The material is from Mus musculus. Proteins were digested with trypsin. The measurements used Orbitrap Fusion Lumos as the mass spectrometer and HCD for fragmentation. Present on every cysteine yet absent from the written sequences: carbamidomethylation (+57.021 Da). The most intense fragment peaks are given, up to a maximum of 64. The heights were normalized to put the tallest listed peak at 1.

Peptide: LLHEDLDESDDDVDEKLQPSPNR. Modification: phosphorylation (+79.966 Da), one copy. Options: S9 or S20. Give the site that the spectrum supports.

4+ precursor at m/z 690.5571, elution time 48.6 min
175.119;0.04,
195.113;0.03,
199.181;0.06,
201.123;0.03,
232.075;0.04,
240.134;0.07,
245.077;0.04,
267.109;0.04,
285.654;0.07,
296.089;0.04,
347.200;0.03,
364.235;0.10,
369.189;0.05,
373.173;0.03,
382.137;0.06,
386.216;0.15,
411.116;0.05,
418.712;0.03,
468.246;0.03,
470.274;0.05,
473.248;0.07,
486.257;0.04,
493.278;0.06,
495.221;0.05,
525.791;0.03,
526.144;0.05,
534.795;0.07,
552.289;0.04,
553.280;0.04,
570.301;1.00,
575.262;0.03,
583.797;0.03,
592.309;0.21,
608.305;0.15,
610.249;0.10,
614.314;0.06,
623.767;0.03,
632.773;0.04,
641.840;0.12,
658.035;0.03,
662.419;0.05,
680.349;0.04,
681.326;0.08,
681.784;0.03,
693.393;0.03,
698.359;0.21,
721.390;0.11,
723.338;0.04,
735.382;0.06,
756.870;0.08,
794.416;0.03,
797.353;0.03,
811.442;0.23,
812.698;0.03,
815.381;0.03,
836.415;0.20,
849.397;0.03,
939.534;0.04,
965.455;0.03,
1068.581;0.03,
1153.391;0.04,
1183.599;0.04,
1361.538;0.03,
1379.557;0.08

Compatible with y5 at 570.301, y6 at 698.359 and y7 at 811.442: S9. Not compatible: S20. The location is S9: LLHEDLDES[+79.9663]DDDVDEKLQPSPNR.

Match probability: 99%
Labelled peaks:
y5 570.301
y7 811.442
y6 698.359
y10^2+ 592.309
b7 836.415
b5 608.305
y3 386.216
y11^2+ 641.840
b6 721.390
b3 364.235
y6-NH3 681.326
y13^2+ 756.870
b12-H3PO4 1379.557
y9^2+ 534.795
y4 473.248
y5^2+ 285.654
HED internal 382.137
a2 199.181
b4 493.278
LHED internal 495.221
y8^2+ 470.274
y3-NH3 369.189
DEKL internal 486.257
ED internal 245.077
HE internal 267.109
b11-H3PO4^2+ 632.773
y8 939.534
y5-H2O 552.289
y10 1183.599
y6-H2O 680.349
y1 175.119
y7-NH3 794.416
b8 965.455
y9 1068.581
b10-H3PO4^2+ 575.262
y10-NH3^2+ 583.797
a6 693.393
DEK internal 373.173
b7^2+ 418.712
y9-H2O^2+ 525.791